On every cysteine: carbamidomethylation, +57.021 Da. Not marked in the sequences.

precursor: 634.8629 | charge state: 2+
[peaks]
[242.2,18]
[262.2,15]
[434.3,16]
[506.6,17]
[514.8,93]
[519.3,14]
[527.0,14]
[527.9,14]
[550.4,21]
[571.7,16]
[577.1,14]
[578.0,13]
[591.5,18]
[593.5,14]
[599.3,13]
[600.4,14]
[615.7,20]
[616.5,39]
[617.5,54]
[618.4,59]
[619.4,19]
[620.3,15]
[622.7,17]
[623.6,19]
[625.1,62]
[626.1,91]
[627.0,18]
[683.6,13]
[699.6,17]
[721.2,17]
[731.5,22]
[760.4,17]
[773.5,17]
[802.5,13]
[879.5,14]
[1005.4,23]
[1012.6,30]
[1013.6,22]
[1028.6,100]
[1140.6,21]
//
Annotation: y4 = 519.3; y5 +V = 618.4; y6 +L = 731.5; y9 +PAI = 1012.6; y11 +GA = 1140.6; b9 = 879.5; y5-H2O = 600.4; prec-H2O^2+ = 626.1; y5 isotope = 619.4; y9 isotope = 1013.6
Best match: KGAPAILVENEK
Match confidence: firm
Theoretical neutral mass: 1267.7136 Da | Intensity explained: 29% | Backbone bonds with an ion: 6 of 11 | Measured neutral mass: 1267.711 Da

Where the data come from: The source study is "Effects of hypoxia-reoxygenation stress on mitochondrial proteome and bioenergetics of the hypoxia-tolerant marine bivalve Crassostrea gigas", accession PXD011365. The material is from Magallana gigas. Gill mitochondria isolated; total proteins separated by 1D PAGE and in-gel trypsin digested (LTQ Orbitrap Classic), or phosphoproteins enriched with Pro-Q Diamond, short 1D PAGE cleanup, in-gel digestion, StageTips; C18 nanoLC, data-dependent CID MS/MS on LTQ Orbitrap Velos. Sample details: material: gill mitochondria; extract: phosphoprotein-enriched mitochondrial proteins. Proteolysis was carried out with trypsin. Low-resolution MS/MS; allow 0.5 m/z on fragment masses.